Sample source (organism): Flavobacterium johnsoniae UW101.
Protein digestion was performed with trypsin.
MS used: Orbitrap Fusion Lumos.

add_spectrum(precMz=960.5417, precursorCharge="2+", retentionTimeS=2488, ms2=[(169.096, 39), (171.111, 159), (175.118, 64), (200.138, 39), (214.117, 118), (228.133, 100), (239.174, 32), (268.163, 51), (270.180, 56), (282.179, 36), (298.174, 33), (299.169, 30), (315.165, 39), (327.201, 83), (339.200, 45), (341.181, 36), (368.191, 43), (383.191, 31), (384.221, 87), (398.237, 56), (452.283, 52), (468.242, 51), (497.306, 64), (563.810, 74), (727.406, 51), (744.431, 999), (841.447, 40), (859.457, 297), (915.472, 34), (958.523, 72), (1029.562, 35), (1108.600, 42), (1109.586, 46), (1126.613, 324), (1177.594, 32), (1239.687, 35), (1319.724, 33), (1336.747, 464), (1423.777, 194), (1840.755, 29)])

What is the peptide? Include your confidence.
AVVNLSPLPAVN[Deamidated]GIGTQLR
Estimated probability: 0.99

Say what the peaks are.
169.096 internal-PA
171.111 b2
175.118 y1
200.138 internal-NL-CO
214.117 internal-VN
228.133 internal-NL
268.163 internal-PAV
270.180 b3
282.179 internal-LPA
298.174 internal-LSP
315.165 internal-NLS
327.201 internal-VNL
383.191 internal-PAVN[Deamidated]
384.221 b4
497.306 b5
563.810 y11²⁺
727.406 y7-NH3
744.431 y7
841.447 y8-H2O
859.457 y8
958.523 y9
1029.562 y10
1108.600 y11-H2O
1109.586 y11-NH3
1126.613 y11
1239.687 y12
1319.724 y13-NH3
1336.747 y13
1423.777 y14

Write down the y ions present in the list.
y1, y7, y8, y9, y10, y11, y12, y13 and y14.

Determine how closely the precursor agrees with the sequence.
By calculation the m/z is 960.5493, which means an error of -7.9 ppm.

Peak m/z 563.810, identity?
The ion y11²⁺ gives the peak at m/z 563.810; it corresponds to the last 11 residues (PAVNGIGTQLR), charge 2+.

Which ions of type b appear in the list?
b2, b3, b4 and b5.